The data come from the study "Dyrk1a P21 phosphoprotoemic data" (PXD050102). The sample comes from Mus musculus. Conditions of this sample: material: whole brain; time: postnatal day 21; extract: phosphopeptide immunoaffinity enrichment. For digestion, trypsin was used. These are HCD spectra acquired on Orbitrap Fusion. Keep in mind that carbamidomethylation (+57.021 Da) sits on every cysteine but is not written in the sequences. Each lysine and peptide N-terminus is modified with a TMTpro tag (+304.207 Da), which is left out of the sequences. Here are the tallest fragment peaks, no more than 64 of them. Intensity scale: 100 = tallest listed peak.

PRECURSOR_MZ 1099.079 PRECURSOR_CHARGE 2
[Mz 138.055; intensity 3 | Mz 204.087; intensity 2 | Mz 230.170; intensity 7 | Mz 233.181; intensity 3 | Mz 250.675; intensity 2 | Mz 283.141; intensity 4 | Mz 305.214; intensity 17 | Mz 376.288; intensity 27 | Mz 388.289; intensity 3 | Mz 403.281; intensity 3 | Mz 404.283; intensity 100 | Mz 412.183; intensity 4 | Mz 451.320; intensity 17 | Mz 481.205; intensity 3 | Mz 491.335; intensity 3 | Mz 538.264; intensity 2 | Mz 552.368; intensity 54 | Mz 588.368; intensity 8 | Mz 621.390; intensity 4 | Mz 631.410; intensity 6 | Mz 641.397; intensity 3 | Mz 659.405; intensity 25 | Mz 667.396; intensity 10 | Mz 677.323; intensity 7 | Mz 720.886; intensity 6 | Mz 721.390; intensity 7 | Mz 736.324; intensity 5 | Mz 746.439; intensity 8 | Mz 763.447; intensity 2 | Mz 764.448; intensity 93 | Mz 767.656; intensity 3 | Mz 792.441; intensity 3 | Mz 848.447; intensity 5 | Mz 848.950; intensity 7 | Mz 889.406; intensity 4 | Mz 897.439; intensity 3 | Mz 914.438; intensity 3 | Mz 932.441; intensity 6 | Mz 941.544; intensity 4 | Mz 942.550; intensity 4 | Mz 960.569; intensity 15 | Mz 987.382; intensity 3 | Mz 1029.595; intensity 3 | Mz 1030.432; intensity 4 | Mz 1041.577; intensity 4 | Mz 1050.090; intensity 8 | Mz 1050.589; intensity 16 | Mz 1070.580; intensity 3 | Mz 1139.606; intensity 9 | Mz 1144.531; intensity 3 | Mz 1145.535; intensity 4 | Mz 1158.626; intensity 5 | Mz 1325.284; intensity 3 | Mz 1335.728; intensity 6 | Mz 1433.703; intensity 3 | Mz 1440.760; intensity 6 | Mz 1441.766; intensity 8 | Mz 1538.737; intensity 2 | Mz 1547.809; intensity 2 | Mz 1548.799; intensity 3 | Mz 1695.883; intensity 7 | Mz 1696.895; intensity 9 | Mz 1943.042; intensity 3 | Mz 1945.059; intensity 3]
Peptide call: VPSAPGQES[Phospho]PVPDTK
Reliability: high
Mods: phosphorylation on S9; Theoretical neutral mass: 2196.1325 Da; Intensity explained: 85%; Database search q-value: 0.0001; From protein: Microtubule-associated protein 1A (Map1a, Q9QYR6); Location: 1781-1795
Fragment assignments:
* 404.283 = b1
* 764.448 = y4
* 552.368 = y2
* 376.288 = a1
* 659.405 = b4
* 451.320 = y1
* 305.214 = whole tag
* 1050.589 = precursor-H3PO4 2+ M+1
* 960.569 = y6
* 667.396 = y3
* 1139.606 = b9-H3PO4
* 1696.895 = y14-H3PO4 M+1
* 746.439 = y4-H2O
* 1441.766 = y11-H3PO4 M+1
* 588.368 = b3
* 1050.090 = precursor-H3PO4 2+
* 848.950 = y14-H3PO4 2+ M+1
* 721.390 = y11-H3PO4 2+ M+1
* 1695.883 = y14-H3PO4
* 1335.728 = b11-H3PO4
* 1440.760 = y11-H3PO4
* 720.886 = y11-H3PO4 2+
* 631.410 = a4
* 848.447 = y14-H3PO4 2+
* 1158.626 = y8-H3PO4
* 412.183 = PGQE internal
* 942.550 = y6-H2O
* 283.141 = PGQ internal
* 941.544 = b7
* 641.397 = b4-H2O
* 1433.703 = b11
* 897.439 = y14 2+
* 1070.580 = b8
* 1029.595 = y7-H3PO4
* 1548.799 = b13-H3PO4 M+1
* 538.264 = PSAPGQ internal
* 1547.809 = b13-H3PO4
* 1538.737 = y11